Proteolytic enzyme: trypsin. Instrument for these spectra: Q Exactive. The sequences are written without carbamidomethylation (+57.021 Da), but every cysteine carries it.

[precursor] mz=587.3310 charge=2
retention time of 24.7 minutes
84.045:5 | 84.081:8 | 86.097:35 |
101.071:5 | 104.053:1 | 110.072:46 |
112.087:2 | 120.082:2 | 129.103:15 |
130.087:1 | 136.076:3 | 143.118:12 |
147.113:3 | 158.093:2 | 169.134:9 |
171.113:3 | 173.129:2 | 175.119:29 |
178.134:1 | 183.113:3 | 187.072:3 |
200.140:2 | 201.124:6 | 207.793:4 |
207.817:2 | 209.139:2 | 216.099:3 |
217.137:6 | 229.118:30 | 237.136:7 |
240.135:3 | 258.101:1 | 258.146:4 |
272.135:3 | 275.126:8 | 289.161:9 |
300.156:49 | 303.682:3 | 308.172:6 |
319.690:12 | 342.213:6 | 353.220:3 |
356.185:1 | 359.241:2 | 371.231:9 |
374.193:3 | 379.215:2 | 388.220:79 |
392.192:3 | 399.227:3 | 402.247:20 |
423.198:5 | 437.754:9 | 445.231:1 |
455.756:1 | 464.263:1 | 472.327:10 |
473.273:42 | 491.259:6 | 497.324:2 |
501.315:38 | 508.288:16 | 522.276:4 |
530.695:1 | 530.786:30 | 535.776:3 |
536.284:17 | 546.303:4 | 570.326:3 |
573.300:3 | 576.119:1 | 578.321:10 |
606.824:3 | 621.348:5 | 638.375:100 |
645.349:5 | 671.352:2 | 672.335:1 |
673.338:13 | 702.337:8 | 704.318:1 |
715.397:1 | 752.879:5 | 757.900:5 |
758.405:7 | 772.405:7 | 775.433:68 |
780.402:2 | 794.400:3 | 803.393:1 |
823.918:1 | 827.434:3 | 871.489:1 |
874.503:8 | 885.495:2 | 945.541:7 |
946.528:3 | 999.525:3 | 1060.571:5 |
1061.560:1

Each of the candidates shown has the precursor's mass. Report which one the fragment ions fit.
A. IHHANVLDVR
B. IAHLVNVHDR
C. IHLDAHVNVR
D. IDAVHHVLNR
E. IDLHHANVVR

Best fit: D

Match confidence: 0.99
Fragment matches:
- y1, 175.12
- y2, 289.16
- y3, 402.25
- y4, 501.32
- y5, 638.38
- y5++, 319.69
- y6, 775.43
- y6++, 388.22
- y7, 874.50
- y7++, 437.75
- y8, 945.54
- y8++, 473.27
- y9, 1060.57
- y9++, 530.79
- b2, 229.12
- b3, 300.16
- b4, 399.23
- b5, 536.28
- b6, 673.34
- b7, 772.41
- b8, 885.50
- y1-NH3, 158.09
- y2-NH3, 272.14
- y5-NH3, 621.35
- y6-NH3, 758.41
- y9-NH3++, 522.28
- a2, 201.12
- a4, 371.23
- a5, 508.29
- a6, 645.35
- precursor-H2O++, 578.32
- AV-CO internal, 143.12
- AV internal, 171.11
- DA internal, 187.07
- VH-CO internal, 209.14
- VH internal, 237.14
- HH internal, 275.13
- AVH internal, 308.17
- VHH internal, 374.19
- DAVH internal, 423.20
- AVHH internal, 445.23
- HVLN internal, 464.26
- immonium L/I, 86.10
- immonium H, 110.07
- immonium R-NH3, 112.09